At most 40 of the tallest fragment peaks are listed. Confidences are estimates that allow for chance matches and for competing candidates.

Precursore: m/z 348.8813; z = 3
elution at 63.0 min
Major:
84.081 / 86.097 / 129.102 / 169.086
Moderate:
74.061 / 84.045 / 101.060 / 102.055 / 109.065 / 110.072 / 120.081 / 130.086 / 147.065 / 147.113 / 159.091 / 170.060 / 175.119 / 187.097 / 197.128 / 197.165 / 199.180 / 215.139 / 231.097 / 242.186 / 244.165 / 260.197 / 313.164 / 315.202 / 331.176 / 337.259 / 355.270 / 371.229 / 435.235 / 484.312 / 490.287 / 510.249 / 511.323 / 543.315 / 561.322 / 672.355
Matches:
- KLLEATELK 99%
Mods: none
Share of listed intensity explained: 58%
Bond coverage: 6 of 8
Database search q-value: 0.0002
Organism: Mus musculus
Precursor neutral mass: 1043.622 Da
Residues the ladder does not order: K1-L2, T6-E7
Annotation: 147.11 y1, 74.06 y1++, 260.20 y2, 490.29 y4, 561.32 y5, 242.19 b2, 355.27 b3, 484.31 b4, 129.10 y1-H2O, 130.09 y1-NH3, 371.23 y3-H2O, 543.32 y5-H2O, 672.36 y6-H2O, 337.26 b3-H2O, 84.05 immonium E-H2O, 84.08 immonium K-NH3, 86.10 immonium L/I, 102.06 immonium E

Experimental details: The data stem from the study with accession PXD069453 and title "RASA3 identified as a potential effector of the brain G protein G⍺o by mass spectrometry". The sample is from Mus musculus. Sample conditions: material: whole brain lysate immunoprecipitate; treatment: anti-Gαo IP, GDP; dose: 100 µM nucleotide; extract: gel plug in-gel tryptic digest. The proteins were cleaved with trypsin. Instrument = Q Exactive Plus.